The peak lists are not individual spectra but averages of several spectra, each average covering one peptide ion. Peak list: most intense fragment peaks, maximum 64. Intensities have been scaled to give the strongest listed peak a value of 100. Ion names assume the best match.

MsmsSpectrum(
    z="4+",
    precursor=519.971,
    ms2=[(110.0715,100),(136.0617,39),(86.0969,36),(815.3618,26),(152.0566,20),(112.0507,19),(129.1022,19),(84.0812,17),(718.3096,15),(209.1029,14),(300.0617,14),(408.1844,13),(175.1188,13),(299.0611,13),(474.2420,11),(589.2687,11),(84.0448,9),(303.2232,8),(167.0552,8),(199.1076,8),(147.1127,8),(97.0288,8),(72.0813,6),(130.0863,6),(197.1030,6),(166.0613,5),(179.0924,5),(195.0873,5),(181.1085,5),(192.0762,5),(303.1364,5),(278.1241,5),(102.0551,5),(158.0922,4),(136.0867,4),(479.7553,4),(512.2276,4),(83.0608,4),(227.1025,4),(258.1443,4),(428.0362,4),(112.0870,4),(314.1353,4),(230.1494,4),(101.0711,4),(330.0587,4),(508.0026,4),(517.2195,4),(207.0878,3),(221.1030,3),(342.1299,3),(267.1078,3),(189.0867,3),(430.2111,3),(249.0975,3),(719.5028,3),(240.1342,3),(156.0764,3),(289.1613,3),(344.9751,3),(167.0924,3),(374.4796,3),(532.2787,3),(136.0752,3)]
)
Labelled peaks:
175.1188	y1
474.2420	y4
589.2687	y5
718.3096	y6
815.3618	y7
408.1844	y7++
209.1029	b2
158.0922	y1-NH3
278.1241	b3-H3PO4
181.1085	a2
189.0867	int. TS
199.1076	int. PE-CO
227.1025	int. PE
342.1299	int. PED
84.0448	E-H2O immonium
86.0969	L/I immonium
102.0551	E immonium
110.0715	H immonium
112.0870	R-NH3 immonium
Assignment: AHS(+79.97)HSHTSSHLPEDNNAR - 0.25 or AHSHSHTSS(+79.97)HLPEDNNAR - 0.20 or AHSHSHTS(+79.97)SHLPEDNNAR - 0.20 or AHSHSHT(+79.97)SSHLPEDNNAR - 0.15
Same sequence; the site is what is uncertain.

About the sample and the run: The sample was taken from Escherichia coli. Peptide fragmentation: HCD.